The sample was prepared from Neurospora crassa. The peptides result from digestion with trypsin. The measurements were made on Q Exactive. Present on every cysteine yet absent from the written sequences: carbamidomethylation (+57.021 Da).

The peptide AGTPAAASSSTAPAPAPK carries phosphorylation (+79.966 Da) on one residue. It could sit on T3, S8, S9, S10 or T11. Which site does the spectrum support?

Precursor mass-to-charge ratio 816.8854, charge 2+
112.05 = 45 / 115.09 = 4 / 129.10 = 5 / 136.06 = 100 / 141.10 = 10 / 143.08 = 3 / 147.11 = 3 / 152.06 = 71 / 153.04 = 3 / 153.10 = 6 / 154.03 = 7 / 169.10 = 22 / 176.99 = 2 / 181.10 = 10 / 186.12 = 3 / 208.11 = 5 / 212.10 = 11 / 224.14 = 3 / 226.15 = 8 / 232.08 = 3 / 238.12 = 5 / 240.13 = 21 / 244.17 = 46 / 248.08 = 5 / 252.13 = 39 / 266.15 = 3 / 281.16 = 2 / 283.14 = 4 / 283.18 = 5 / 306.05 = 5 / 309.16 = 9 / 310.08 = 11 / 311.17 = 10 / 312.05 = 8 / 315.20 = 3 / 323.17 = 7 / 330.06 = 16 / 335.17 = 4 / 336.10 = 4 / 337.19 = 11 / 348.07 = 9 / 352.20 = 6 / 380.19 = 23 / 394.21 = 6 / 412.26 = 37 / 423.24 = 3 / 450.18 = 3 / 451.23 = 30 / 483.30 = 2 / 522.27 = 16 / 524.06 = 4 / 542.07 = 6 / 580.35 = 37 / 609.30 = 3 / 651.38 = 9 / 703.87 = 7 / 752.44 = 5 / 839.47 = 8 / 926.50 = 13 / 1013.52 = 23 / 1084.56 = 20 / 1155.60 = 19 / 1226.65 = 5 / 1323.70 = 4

Evidence: y11 at 1013.52, y12 at 1084.56 and y13 at 1155.60. Fits T3. Does not fit S8. A modification at T3 accounts for y11 at 1013.52, y12 at 1084.56 and y13 at 1155.60, whereas one at S9 does not. The assignment to T3 agrees with y11 at 1013.52, y12 at 1084.56 and y13 at 1155.60, while the assignment to S10 does not. The modification is on T3: AGT[Phospho]PAAASSSTAPAPAPK.

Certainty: 0.99
Marked peaks: 147.11 -> y1 | 244.17 -> y2 | 315.20 -> y3 | 412.26 -> y4 | 483.30 -> y5 | 580.35 -> y6 | 651.38 -> y7 | 839.47 -> y9 | 926.50 -> y10 | 1013.52 -> y11 | 1084.56 -> y12 | 1155.60 -> y13 | 1226.65 -> y14 | 1323.70 -> y15 | 310.08 -> b3 | 129.10 -> y1-18 | 226.15 -> y2-18 | 703.87 -> y16-98^2 | 212.10 -> b3-98 | 309.16 -> b4-98 | 380.19 -> b5-98 | 451.23 -> b6-98 | 522.27 -> b7-98 | 609.30 -> b8-98 | 115.09 -> int. AA-28 | 141.10 -> int. PA-28 | 143.08 -> int. AA | 169.10 -> int. PA | 240.13 -> int. PAA | 266.15 -> int. PAP | 311.17 -> int. PAAA | 336.10 -> int. GT[Phospho]P | 337.19 -> int. APAP